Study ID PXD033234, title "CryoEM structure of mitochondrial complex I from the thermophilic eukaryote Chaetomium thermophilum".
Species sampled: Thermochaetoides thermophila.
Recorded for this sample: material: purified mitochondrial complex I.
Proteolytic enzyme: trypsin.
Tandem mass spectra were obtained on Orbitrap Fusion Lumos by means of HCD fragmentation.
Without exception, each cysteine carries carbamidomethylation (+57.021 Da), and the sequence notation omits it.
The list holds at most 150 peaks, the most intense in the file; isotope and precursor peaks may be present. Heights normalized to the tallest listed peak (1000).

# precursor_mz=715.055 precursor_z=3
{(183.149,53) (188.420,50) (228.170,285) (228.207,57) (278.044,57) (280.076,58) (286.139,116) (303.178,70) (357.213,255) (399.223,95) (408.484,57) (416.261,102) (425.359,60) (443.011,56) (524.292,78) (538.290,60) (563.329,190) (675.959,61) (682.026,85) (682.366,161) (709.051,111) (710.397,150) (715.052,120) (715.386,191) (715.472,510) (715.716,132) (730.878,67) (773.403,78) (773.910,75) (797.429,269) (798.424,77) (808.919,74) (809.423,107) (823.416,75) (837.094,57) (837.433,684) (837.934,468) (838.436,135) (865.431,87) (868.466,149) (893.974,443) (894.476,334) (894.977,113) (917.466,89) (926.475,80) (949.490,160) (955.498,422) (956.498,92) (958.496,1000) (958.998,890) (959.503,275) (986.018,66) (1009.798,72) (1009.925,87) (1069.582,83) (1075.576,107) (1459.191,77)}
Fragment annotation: no assignments
Candidates: unknown
Observed mass: 2142.143 Da